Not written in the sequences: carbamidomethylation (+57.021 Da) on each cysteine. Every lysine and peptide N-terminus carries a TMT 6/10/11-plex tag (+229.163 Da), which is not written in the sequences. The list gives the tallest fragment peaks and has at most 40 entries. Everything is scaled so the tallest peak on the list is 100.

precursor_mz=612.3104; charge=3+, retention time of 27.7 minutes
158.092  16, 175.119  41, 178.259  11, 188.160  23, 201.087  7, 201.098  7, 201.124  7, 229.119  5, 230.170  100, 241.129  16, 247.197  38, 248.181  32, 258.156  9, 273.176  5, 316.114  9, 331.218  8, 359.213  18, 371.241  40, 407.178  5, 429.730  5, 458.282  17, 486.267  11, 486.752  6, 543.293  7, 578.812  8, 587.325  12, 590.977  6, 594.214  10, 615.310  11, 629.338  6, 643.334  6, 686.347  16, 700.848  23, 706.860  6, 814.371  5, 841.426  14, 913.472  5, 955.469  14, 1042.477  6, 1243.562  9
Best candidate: EVERDNLAEDIM(ox)R (99%)
PTMs: oxidation on M12
Formula: C72[13C]4H128N21[15N]O28S
Mass error: +0.0 ppm
Protein match: Vimentin (VIM, P08670)
Location: 172-184
Protein's organism: Homo sapiens
Measured neutral mass: 1833.909 Da
Termini: one end was not made by the enzyme
Peak assignments: [(158.09, "y1-NH3"), (175.12, "y1"), (230.17, "intact tag"), (258.16, "y2-CH4SO"), (316.11, "int(AED)"), (331.22, "a1"), (359.21, "b1"), (371.24, "y3-CH4SO"), (429.73, "b5 2+"), (458.28, "b2"), (486.27, "y4-CH4SO"), (486.75, "b6 2+"), (543.29, "b7 2+"), (578.81, "b8 2+"), (587.33, "b3"), (590.98, "prec-CH4SO 3+"), (615.31, "y5-CH4SO"), (643.33, "b9 2+"), (686.35, "y6-CH4SO"), (700.85, "b10 2+"), (841.43, "b5-NH3"), (913.47, "y8-CH4SO"), (955.47, "b6-NH3")]

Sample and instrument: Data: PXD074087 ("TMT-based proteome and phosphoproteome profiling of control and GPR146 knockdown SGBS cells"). Sample from Homo sapiens. The study asks how the orphan receptor GPR146 shapes protein abundance and phosphorylation signalling in human SGBS preadipocytes. Control and GPR146 knockdown cells (three replicates each) were multiplexed with TMT6plex and analysed as total proteome input and as TiO2-enriched phosphopeptides, each fractionated by high-pH reversed phase. Experimental condition: strain: SGBS; material: preadipocyte cells; extract: TiO2-enriched phosphopeptides; multiplexed conditions: control and GPR146 knockdown, 3 replicates each. For digestion, trypsin was used. Note that the data were acquired on Orbitrap Fusion Lumos with HCD fragmentation.